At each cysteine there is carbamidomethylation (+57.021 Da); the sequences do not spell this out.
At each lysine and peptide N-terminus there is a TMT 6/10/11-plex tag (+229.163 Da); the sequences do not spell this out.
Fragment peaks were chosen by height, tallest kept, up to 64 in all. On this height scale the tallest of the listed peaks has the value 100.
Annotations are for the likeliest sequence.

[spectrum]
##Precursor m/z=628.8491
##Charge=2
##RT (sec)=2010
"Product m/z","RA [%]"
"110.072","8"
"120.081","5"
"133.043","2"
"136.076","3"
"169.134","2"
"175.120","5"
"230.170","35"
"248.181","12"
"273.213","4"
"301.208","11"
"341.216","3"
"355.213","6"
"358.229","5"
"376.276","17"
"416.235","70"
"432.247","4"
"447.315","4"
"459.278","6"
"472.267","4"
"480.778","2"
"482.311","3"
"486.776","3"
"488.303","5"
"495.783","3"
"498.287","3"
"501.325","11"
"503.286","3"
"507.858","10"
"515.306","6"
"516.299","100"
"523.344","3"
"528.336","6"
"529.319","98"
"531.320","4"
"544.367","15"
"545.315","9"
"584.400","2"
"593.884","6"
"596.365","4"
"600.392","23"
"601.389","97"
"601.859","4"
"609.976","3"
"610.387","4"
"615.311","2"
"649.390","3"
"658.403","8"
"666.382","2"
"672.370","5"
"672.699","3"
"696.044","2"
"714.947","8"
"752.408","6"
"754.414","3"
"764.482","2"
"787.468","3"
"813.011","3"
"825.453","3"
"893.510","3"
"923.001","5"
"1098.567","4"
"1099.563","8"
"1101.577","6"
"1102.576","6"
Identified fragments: y1 = 376.276 | y2 = 447.315 | y4 = 754.414 | y5 = 825.453 | b1 = 301.208 | b2 = 432.247 | b3 = 503.286 | a1 = 273.213 | Imm-F = 120.081 | Imm-C(cam) = 133.043 | tag ion = 230.170
Best hit: AMACFAK
Posterior probability: 0.90
Modified residues: only the fixed ones; Calculated monoisotopic mass: 1255.6823 Da; Precursor error: +1.1 ppm; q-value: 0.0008

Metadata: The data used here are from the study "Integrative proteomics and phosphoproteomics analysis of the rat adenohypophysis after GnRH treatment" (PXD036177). Organism: Rattus norvegicus. Sample details: material: adenohypophysis; multiplexed conditions: negative control and GnRH (gonadorelin) treated. Digestion: trypsin. Fragmentation: HCD; instrument: Q Exactive HF.